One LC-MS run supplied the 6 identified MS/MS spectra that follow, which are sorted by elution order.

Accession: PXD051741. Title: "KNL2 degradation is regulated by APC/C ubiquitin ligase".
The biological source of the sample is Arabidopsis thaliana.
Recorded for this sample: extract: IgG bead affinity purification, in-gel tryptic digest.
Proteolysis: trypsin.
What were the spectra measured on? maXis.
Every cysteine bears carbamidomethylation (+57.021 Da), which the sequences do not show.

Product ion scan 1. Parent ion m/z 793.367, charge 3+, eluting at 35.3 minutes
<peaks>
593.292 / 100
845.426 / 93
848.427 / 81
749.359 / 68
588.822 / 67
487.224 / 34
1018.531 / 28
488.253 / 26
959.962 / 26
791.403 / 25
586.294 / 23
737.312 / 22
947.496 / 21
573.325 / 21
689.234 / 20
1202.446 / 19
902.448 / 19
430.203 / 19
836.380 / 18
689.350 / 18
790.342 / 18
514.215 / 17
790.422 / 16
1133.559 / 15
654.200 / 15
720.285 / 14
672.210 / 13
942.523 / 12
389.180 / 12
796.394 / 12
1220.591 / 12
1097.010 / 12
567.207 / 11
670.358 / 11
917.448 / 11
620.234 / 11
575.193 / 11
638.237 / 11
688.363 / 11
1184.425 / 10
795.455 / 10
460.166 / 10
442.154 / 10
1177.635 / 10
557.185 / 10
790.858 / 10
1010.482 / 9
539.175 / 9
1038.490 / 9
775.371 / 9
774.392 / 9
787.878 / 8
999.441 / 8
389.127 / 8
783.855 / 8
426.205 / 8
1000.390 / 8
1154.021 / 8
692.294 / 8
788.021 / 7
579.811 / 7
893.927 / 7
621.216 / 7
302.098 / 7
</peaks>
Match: ADDGTDNPDVSDPHQQIPSEIK
Assignment confidence: probable
Close rivals: none
PTMs: none
Calculated mass: 2377.0670 Da
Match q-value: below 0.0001
Source protein: DNA replication licensing factor MCM7 (MCM7, P43299)
Neutral mass: 2377.079 Da
Matched peaks: 573.325 is y5; 942.523 is y8; 588.822 is y10 2+; 845.426 is y15 2+; 902.448 is y16 2+; 959.962 is y17 2+; 1010.482 is y18 2+; 1154.021 is y21 2+; 302.098 is b3; 460.166 is b5; 575.193 is b6; 689.234 is b7; 1000.390 is b10; 1202.446 is b12; 579.811 is y10-H2O 2+; 893.927 is y16-NH3 2+; 442.154 is b5-H2O; 557.185 is b6-H2O; 672.210 is b7-NH3; 1184.425 is b12-H2O; 389.127 is internal DDGT; 514.215 is internal PDVSD

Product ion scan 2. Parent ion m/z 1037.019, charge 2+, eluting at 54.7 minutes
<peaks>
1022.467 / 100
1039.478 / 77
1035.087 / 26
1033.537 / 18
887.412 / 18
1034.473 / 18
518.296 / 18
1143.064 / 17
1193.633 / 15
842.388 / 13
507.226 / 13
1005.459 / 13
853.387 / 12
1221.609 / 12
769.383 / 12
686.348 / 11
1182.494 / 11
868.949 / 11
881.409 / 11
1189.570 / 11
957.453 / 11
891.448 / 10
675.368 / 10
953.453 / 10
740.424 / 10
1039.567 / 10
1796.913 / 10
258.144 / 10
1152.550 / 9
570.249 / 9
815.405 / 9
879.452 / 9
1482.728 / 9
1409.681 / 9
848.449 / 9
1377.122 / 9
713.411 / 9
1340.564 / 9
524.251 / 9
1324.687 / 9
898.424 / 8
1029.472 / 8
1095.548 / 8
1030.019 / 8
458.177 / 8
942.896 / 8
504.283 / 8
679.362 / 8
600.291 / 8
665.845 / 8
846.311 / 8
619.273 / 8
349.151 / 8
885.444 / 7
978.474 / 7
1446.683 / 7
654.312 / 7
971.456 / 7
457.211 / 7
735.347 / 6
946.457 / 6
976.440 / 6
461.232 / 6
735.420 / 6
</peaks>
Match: KLDFSSGGVSTIFQVNDMK
Assignment confidence: probable
Close rivals: none
PTMs: none
Calculated mass: 2072.0248 Da
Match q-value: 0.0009
Neutral mass: 2072.023 Da
Matched peaks: 507.226 is y4; 881.409 is y7; 1095.548 is y9; 1482.728 is y14; 504.283 is b4; 891.448 is b9; 978.474 is b10

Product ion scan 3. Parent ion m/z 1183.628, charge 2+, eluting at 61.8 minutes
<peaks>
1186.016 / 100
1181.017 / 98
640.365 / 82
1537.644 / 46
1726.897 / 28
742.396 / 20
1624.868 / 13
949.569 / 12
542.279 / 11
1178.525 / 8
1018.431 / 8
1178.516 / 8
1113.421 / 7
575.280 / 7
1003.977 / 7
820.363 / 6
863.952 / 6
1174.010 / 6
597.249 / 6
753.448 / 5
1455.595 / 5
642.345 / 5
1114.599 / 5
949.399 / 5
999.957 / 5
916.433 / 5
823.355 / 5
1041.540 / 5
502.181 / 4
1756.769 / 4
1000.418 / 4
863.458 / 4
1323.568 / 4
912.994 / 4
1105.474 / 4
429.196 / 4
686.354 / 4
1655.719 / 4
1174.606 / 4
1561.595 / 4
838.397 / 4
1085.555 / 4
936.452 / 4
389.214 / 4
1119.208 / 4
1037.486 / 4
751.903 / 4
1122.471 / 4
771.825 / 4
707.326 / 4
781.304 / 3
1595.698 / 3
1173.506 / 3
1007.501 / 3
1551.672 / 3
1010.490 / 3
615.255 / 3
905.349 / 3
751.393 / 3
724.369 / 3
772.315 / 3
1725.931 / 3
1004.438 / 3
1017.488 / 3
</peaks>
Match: DVDVIVTPTTGM[Oxidation]TAPVIPPDALK
Assignment confidence: probable
Close rivals: none
PTMs: oxidation on M12
Calculated mass: 2365.2451 Da
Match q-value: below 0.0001
Neutral mass: 2365.241 Da
Matched peaks: 640.365 is y6; 753.448 is y7; 949.569 is y9; 1624.868 is y16; 1725.931 is y17; 863.458 is y17 2+; 912.994 is y18 2+; 429.196 is b4; 542.279 is b5; 742.396 is b7; 1041.540 is b10; 1726.897 is b17; 1174.606 is parent-H2O 2+; 863.952 is y17 2+ isotope

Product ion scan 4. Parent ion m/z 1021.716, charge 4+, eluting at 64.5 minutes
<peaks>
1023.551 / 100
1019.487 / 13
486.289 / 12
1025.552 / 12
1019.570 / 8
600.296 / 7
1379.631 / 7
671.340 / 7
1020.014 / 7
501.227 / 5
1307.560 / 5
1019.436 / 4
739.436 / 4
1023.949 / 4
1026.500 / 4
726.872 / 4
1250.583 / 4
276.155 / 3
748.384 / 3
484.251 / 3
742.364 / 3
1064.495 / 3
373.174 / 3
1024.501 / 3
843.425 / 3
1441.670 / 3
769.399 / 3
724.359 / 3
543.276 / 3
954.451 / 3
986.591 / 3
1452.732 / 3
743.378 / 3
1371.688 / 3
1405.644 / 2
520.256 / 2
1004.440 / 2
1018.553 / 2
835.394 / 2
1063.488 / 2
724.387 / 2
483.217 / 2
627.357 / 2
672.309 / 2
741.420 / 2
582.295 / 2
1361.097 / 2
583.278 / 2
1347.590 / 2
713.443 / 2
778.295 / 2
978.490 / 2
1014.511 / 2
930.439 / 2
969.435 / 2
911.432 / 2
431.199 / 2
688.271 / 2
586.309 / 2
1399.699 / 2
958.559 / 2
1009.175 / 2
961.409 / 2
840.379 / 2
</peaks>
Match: SADVQVAATEVAQTVSCDTNVCNNAVEGTDQTDFPLEK
Assignment confidence: probable
Close rivals: none
PTMs: only the fixed ones
Calculated mass: 4082.8321 Da
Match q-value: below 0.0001
Neutral mass: 4082.835 Da
Matched peaks: 276.155 is y2; 486.289 is y4; 748.384 is y6; 1250.583 is y11; 1379.631 is y12; 969.435 is y17 2+; 1307.560 is y23 2+; 373.174 is b4; 501.227 is b5; 600.296 is b6; 671.340 is b7; 742.364 is b8; 843.425 is b9; 1371.688 is b14; 483.217 is b5-H2O; 582.295 is b6-H2O; 583.278 is b6-NH3; 724.359 is b8-H2O; 954.451 is b10-H2O; 1452.732 is b15-H2O

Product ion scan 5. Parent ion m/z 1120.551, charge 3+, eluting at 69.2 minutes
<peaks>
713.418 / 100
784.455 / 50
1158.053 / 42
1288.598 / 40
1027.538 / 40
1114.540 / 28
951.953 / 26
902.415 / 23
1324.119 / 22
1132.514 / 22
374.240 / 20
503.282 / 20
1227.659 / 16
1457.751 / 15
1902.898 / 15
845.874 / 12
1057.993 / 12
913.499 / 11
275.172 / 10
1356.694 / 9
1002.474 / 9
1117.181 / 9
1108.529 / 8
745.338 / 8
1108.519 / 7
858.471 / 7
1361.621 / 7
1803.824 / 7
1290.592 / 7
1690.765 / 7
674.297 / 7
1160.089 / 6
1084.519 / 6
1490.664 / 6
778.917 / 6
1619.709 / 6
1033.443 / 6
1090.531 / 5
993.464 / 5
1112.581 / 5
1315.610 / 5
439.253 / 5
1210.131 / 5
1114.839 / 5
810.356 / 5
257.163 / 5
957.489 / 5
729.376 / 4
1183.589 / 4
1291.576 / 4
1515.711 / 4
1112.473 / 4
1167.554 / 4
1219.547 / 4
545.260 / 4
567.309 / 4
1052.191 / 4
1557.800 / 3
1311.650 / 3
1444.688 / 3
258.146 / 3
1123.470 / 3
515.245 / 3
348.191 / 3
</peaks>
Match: VFTPSEDEQVSAAEEALVTETVNEAPIEVQK
Assignment confidence: secure
Close rivals: none
PTMs: none
Calculated mass: 3358.6304 Da
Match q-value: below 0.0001
Neutral mass: 3358.631 Da
Matched peaks: 275.172 is y2; 374.240 is y3; 503.282 is y4; 713.418 is y6; 784.455 is y7; 913.499 is y8; 1027.538 is y9; 1227.659 is y11; 1356.694 is y12; 1457.751 is y13; 729.376 is y13 2+; 778.917 is y14 2+; 348.191 is b3; 1033.443 is b9; 1132.514 is b10; 1219.547 is b11; 1290.592 is b12; 1361.621 is b13; 1490.664 is b14; 1619.709 is b15; 1803.824 is b17; 1902.898 is b18; 257.163 is y2-H2O; 258.146 is y2-NH3; 1114.540 is parent-H2O 3+; 439.253 is internal PIEV; 567.309 is internal PIEVQ

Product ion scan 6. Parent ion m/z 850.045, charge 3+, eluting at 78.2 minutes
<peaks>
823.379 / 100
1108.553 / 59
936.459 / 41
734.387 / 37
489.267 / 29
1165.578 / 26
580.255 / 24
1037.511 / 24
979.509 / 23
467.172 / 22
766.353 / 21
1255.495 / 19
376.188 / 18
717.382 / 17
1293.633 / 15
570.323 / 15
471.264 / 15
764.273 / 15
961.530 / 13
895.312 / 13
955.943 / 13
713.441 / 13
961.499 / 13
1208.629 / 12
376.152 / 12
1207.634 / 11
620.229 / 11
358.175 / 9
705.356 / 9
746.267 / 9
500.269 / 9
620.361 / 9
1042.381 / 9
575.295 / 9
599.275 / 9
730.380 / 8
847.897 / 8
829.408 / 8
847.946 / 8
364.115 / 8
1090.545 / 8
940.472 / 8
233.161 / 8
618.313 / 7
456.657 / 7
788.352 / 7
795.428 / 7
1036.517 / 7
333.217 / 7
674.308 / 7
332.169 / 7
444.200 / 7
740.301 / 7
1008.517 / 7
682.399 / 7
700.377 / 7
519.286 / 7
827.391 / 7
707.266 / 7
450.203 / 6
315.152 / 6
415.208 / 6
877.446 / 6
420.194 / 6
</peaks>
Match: [Acetyl]-SVM[Oxidation]DESGMFNVQQTIGSVLCCK
Assignment confidence: secure
Close rivals: none
PTMs: acetylation on the N-terminus and oxidation on M3
Calculated mass: 2547.1114 Da
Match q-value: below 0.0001
Neutral mass: 2547.113 Da
Matched peaks: 467.172 is y3; 580.255 is y4; 766.353 is y6; 823.379 is y7; 936.459 is y8; 1037.511 is y9; 1165.578 is y10; 1293.633 is y11; 376.152 is b3; 620.229 is b5; 764.273 is b7; 895.312 is b8; 1042.381 is b9; 1255.495 is b11; 955.943 is y17-H2O 2+; 746.267 is b7-H2O
Another precursor seems to contribute: EVFLVEMIDSISVSK (2+), giving 376.188 is b3; 489.267 is b4; 620.361 is y6; 717.382 is b6; 961.499 is b8; 979.509 is y9; 1108.553 is y10